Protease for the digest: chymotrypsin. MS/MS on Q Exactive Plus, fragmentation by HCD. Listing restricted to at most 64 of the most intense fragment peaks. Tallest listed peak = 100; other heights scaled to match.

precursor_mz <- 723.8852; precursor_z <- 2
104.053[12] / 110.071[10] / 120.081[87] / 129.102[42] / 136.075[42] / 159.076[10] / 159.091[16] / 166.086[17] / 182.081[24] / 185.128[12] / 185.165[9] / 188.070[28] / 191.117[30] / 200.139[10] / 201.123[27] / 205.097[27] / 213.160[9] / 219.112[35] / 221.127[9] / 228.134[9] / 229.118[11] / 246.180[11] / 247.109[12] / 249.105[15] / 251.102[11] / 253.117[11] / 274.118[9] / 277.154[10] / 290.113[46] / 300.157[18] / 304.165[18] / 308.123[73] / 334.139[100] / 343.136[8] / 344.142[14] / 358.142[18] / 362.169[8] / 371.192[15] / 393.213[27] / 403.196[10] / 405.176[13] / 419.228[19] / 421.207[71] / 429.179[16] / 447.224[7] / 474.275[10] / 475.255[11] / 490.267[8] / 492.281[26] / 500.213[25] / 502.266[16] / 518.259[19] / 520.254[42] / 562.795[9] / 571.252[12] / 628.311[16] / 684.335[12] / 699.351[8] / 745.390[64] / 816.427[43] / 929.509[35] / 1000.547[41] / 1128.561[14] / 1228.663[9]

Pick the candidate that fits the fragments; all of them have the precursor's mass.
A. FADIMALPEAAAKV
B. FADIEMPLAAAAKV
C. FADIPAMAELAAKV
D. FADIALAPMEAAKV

D
Series b and y, matched ions: 6 for A, 6 for B, 6 for C and 10 for D.

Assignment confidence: 0.99
Explained peaks: 104.053 -> M immonium, 120.081 -> F immonium, 191.117 -> a2, 219.112 -> b2, 246.180 -> y2, 300.157 -> internal ADI, 334.139 -> b3, 358.142 -> internal PME, 371.192 -> internal ADIA, 419.228 -> a4, 429.179 -> internal APME, 447.224 -> b4, 490.267 -> a5, 500.213 -> internal PMEAA, 518.259 -> b5, 628.311 -> internal PMEAAK, 745.390 -> y7, 816.427 -> y8, 929.509 -> y9, 1000.547 -> y10, 1228.663 -> y12